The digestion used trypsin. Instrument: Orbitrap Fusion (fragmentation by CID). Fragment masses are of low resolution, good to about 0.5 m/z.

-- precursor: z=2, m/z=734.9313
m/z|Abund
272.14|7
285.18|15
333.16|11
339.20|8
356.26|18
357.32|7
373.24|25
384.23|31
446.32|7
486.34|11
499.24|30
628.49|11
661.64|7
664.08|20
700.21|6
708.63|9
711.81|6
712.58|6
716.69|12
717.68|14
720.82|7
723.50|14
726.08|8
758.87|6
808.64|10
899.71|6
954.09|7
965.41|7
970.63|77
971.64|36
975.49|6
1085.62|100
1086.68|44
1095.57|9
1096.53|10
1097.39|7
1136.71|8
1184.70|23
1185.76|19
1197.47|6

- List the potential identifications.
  {"AAAAVDPLNTVLSVK": "99%"}

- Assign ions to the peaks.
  [(285.18, "b(4)"), (333.16, "y(3)"), (356.26, "a(5)"), (384.23, "b(5)"), (446.32, "y(4)"), (499.24, "b(6)"), (628.49, "y(12) 2+ or y(6)-H2O"), (664.08, "y(13) 2+"), (726.08, "p-H2O 2+"), (970.63, "y(9)"), (971.64, "y(9) iso1"), (1085.62, "y(10)"), (1086.68, "y(10) iso1"), (1136.71, "b(12)"), (1184.70, "y(11)"), (1185.76, "y(11) iso1")]

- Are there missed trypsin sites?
  None present.

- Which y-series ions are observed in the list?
  y3, y4, y9, y10, y11 and y13.